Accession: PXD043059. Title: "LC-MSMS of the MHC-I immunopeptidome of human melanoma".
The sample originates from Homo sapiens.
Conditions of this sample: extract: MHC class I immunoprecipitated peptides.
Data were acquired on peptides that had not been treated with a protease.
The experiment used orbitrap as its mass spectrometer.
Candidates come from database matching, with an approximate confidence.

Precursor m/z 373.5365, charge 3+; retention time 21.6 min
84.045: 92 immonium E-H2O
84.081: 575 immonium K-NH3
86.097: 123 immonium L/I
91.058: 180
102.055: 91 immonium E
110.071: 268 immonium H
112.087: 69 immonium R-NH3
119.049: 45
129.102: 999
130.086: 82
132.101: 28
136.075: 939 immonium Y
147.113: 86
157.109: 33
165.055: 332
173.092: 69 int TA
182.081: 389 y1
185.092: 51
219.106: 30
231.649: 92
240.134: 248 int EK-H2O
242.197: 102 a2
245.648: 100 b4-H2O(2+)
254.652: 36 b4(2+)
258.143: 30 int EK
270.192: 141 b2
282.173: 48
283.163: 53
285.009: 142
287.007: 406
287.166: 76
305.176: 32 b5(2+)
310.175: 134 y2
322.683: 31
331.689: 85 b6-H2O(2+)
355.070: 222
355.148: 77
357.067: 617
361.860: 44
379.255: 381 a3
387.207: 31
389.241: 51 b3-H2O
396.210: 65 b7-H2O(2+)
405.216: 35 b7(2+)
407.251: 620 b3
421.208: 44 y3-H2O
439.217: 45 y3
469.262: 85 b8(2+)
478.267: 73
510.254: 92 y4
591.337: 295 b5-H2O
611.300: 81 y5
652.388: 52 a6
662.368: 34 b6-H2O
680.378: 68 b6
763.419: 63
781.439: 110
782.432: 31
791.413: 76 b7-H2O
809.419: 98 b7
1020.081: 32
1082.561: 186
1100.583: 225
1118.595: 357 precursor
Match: RIHTTAEKY
Chance of being right: 99%
Modifications: none
Molecular formula: C49H79N15O15
Calculated monoisotopic mass: 1117.5880 Da
Intensity explained: 58%
Backbone bonds with an ion: 7 of 8
Observed mass: 1117.588 Da
Residues whose order the peaks leave open: R1-I2